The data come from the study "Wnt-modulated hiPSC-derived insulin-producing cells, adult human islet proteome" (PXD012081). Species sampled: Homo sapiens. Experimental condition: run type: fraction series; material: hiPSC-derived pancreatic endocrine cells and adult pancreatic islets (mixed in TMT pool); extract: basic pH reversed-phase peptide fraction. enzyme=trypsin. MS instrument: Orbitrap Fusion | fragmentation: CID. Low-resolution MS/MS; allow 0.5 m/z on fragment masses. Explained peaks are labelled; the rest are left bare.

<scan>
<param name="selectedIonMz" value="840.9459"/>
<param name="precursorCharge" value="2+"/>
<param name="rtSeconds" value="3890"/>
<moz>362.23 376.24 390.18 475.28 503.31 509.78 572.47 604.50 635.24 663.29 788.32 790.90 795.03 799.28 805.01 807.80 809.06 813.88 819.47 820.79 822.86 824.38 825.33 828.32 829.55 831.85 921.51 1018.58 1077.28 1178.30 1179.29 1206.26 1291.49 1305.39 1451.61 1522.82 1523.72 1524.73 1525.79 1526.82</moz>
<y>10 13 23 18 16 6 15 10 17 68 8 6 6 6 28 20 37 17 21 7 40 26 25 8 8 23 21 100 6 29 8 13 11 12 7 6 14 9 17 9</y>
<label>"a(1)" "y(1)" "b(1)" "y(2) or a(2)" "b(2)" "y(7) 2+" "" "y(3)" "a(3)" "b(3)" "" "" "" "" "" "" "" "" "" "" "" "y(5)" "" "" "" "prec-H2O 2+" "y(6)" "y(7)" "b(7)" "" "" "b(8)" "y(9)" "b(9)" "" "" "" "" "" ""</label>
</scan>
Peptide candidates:
1. (+229.16)-C(+57.02)IC(+57.02)PPGYEVK(+229.16) | 0.99
Modified residues: a TMT 6/10/11-plex tag on the N-terminus, carbamidomethylation on C1, carbamidomethylation on C3 and a TMT 6/10/11-plex tag on K10
Error: -0.5 ppm
Matched intensity: 53%
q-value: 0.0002
From protein: Fibrillin-2 (FBN2, P35556)
Species: Homo sapiens
Precursor neutral mass: 1679.877 Da
Order taken from the database: G6-Y7